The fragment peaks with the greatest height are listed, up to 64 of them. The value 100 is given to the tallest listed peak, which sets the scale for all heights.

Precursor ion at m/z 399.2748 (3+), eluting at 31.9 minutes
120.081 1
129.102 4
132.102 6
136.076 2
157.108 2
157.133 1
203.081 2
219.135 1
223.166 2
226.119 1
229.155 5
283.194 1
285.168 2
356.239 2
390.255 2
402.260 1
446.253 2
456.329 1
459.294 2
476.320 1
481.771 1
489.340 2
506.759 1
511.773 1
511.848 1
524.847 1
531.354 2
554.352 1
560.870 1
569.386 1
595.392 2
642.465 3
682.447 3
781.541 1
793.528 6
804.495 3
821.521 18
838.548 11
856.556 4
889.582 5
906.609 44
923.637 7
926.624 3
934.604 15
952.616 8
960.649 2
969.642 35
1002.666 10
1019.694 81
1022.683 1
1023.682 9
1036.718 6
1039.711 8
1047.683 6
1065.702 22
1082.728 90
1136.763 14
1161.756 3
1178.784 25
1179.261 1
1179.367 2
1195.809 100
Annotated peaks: 132.102 is y(1), 642.465 is y(5), 456.329 is y(7)++, 1039.711 is y(8), 285.168 is b(2), 554.352 is b(4), 682.447 is b(5), 838.548 is b(6), 476.320 is b(7)++, 781.541 is y(6)-NH3, 1022.683 is y(8)-NH3, 511.848 is y(8)-NH3++, 821.521 is b(6)-NH3, 934.604 is b(7)-NH3, 1047.683 is b(8)-NH3, 1195.809 is precursor
Sequence: RQIRKRLIL
Reliability: 90%
Modified residues: none
Calculated monoisotopic mass: 1194.8037 Da
Precursor error: -0.9 ppm
Source protein: F-box only protein 32 (FBXO32, Q969P5)
Protein's organism: Homo sapiens
Stretches of unproven order: I3-R4

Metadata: Source organism: Homo sapiens. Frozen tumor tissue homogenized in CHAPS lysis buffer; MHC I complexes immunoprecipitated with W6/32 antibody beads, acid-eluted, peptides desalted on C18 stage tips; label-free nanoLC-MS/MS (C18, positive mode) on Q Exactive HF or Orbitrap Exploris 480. Sample details: material: lung tumor tissue; clinical group: non-small cell lung carcinoma; extract: MHC class I immunoprecipitation (W6/32), eluted peptides. Peptides analyzed as is, no protease digest.